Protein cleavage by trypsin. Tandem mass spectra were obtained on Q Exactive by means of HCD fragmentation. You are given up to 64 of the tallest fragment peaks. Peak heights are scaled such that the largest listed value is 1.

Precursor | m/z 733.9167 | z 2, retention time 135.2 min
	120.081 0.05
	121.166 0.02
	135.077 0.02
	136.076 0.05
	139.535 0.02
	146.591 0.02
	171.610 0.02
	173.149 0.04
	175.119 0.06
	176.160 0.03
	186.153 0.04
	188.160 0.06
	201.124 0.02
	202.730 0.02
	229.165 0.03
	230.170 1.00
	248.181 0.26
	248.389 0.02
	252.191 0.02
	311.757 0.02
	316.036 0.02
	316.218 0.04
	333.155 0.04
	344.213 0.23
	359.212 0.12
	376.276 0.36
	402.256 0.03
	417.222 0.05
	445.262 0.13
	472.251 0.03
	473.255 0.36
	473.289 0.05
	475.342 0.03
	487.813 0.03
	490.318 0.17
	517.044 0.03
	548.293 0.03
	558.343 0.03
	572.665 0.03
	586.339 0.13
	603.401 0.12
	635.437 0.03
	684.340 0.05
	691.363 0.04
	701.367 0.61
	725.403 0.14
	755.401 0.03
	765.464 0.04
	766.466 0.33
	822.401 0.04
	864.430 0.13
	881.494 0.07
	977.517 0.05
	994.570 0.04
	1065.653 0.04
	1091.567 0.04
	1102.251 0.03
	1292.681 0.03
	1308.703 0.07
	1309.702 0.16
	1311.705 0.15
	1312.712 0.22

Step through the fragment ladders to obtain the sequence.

With a charge of 2+, the precursor at m/z 733.9167 amounts to 1465.819 Da as a neutral molecule.

Starting from water plus a proton (19.018), the y series reads from the C-terminus:
y1 376.276: +357.258 = K(+229.16)
y2 490.318: +114.042 = N
y3 603.401: +113.083 = L/I
y4 766.466: +163.065 = Y
y5 881.494: +115.028 = D
y6 994.570: +113.076 = L/I
The gap from the last y ion to the whole peptide (MH+) is 472.26, which corresponds to a mass that would fit D + Q, or E + N, or G + W, after taking off the terminal +229.16

b ladder, starting at 1.007 for a proton, read from the N-terminus:
b1 344.213: +343.206 = N with the terminal +229.16
b2 473.255: +129.042 = E
b3 586.339: +113.084 = L/I
b4 701.367: +115.028 = D
b5 864.430: +163.063 = Y
b6 977.517: +113.087 = L/I
b7 1091.567: +114.050 = N
Gap between the last b ion and the whole peptide (MH+, less water): 357.25 = K(+229.16)

Match: (+229.16)-NEIDYLNK(+229.16), calculated mass 1465.818 Da. These steps cannot tell L from I.

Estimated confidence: 0.99
Assignments:
* 376.276 = y1
* 490.318 = y2
* 603.401 = y3
* 766.466 = y4
* 881.494 = y5
* 994.570 = y6
* 344.213 = b1
* 473.255 = b2
* 586.339 = b3
* 701.367 = b4
* 864.430 = b5
* 977.517 = b6
* 1091.567 = b7
* 473.289 = y2-NH3
* 684.340 = b4-NH3
* 316.218 = a1
* 445.262 = a2
* 558.343 = a3
* 725.403 = prec-NH3^2
* 136.076 = imm(Y)
* 230.170 = whole tag